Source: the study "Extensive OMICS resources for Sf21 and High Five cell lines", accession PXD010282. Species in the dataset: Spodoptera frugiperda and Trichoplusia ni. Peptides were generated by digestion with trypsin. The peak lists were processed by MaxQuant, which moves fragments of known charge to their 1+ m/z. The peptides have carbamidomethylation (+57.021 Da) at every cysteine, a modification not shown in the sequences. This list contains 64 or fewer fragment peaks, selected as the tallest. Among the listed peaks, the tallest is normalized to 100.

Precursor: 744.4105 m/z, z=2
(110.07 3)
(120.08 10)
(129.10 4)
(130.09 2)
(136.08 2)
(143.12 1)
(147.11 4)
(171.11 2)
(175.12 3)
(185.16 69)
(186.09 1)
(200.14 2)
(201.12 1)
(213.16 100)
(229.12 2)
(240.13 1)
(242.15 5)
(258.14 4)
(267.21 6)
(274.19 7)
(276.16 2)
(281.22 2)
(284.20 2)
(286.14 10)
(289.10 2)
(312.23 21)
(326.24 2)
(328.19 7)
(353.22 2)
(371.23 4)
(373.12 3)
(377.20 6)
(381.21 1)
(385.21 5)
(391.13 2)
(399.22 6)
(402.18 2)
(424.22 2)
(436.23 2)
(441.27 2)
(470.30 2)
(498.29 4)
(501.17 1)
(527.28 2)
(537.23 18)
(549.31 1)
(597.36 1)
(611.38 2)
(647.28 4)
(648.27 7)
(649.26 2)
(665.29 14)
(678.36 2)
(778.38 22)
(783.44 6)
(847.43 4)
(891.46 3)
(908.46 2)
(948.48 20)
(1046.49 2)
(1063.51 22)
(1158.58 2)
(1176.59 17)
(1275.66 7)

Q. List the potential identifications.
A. VLVLDGIIQCTEK
Assignment confidence: 99%

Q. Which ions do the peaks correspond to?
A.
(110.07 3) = unassigned
(120.08 10) = unassigned
(129.10 4) = y1-H2O
(130.09 2) = y1-NH3
(136.08 2) = unassigned
(143.12 1) = int. GI-CO
(147.11 4) = y1
(171.11 2) = int. GI
(175.12 3) = unassigned
(185.16 69) = a2
(186.09 1) = unassigned
(200.14 2) = unassigned
(201.12 1) = int. LD-CO
(213.16 100) = b2
(229.12 2) = int. LD
(240.13 1) = unassigned
(242.15 5) = int. IQ
(258.14 4) = y2-H2O
(267.21 6) = unassigned
(274.19 7) = unassigned
(276.16 2) = y2
(281.22 2) = unassigned
(284.20 2) = int. GII
(286.14 10) = int. LDG
(289.10 2) = int. QC
(312.23 21) = b3
(326.24 2) = int. LVL
(328.19 7) = int. VLD
(353.22 2) = unassigned
(371.23 4) = unassigned
(373.12 3) = int. CTE-H2O
(377.20 6) = y3
(381.21 1) = unassigned
(385.21 5) = int. VLDG
(391.13 2) = int. CTE
(399.22 6) = int. LDGI
(402.18 2) = int. IQC
(424.22 2) = unassigned
(436.23 2) = unassigned
(441.27 2) = int. LVLD
(470.30 2) = unassigned
(498.29 4) = unassigned
(501.17 1) = unassigned
(527.28 2) = unassigned
(537.23 18) = y4
(549.31 1) = unassigned
(597.36 1) = b6
(611.38 2) = unassigned
(647.28 4) = y5-H2O
(648.27 7) = y5-NH3
(649.26 2) = unassigned
(665.29 14) = y5
(678.36 2) = unassigned
(778.38 22) = y6
(783.44 6) = unassigned
(847.43 4) = unassigned
(891.46 3) = y7
(908.46 2) = unassigned
(948.48 20) = y8
(1046.49 2) = y9-NH3
(1063.51 22) = y9
(1158.58 2) = y10-H2O
(1176.59 17) = y10
(1275.66 7) = y11

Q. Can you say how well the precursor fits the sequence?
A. The error is 0.0 ppm relative to the theoretical m/z of 744.4105.

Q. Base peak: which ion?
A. The ion at m/z 213.16 is b2, corresponding to the first 2 residues (VL), charge 1+.

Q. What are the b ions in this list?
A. b2, b3 and b6.

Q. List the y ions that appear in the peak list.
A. y1, y2, y3, y4, y5, y6, y7, y8, y9, y10 and y11.